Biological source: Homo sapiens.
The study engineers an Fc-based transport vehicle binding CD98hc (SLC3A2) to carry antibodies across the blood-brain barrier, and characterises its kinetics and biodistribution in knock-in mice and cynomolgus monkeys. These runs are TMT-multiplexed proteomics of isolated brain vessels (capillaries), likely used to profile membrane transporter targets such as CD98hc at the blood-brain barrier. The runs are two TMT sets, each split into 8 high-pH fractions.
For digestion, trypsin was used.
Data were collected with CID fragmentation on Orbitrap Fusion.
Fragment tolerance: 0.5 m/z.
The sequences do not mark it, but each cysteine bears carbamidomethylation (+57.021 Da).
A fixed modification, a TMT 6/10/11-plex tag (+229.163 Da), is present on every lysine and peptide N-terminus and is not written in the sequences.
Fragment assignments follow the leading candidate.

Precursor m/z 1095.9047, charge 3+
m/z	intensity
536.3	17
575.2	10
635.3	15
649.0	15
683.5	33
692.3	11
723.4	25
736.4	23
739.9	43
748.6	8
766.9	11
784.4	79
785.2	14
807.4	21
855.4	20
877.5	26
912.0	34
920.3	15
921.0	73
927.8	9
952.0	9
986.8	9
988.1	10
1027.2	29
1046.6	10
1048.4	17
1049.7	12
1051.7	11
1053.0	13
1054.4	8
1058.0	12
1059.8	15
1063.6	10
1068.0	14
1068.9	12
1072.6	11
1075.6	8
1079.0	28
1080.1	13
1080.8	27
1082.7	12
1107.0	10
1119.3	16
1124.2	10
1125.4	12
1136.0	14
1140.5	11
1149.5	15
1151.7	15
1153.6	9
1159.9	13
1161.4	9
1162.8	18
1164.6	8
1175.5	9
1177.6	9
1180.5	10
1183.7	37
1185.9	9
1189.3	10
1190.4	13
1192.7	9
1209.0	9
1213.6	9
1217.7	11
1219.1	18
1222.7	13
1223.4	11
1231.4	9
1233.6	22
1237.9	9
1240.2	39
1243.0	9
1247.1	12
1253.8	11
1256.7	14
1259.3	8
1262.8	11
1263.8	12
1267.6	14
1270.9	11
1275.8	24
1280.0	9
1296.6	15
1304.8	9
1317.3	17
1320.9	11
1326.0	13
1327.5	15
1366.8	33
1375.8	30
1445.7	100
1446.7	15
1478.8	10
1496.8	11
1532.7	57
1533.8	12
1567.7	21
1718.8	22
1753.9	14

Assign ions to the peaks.
y2 +CK = 536.3; y3 +V = 635.3; y4 +T = 736.4; y5 +A = 807.4; y9 = 1233.6; y11 +PD = 1445.7; y11^2+ = 723.4; y12 +S = 1532.7; y12^2+ = 766.9; y13 +W = 1718.8; y15^2+ +LA = 952.0; y18^2+ +IFS = 1125.4; y20^2+ +DQ = 1247.1; b8^2+ = 575.2; b9 +F = 1296.6; b9^2+ = 649.0; b10^2+ +S = 692.3; b11 +L = 1496.8; b12 +A = 1567.7; b12^2+ = 784.4; b13 +W = 1753.9; b13^2+ = 877.5; b14^2+ +S = 921.0; b16^2+ +PD = 1027.2; b19^2+ +GQQ = 1183.7; b20^2+ +L = 1240.2; b21^2+ +A = 1275.8; b23^2+ +TV = 1375.8; b11-18 = 1478.8; b14-18^2+ = 912.0; b23-18^2+ = 1366.8; y11 iso1 = 1446.7; y12 iso1 = 1533.8

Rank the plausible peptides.
LQGHQDQIFSLAWSPDGQQLATVCK [very strong, 99%]

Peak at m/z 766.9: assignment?
At m/z 766.9 the ion is y12^2+, which denotes the last 12 residues (SPDGQQLATVCK), charge 2+.

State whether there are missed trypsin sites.
None.

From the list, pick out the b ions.
b8, b9, b10, b11, b12, b13, b14, b16, b19, b20, b21 and b23.

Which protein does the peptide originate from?
Coronin-7 (CORO7, P57737), residues 633 to 657.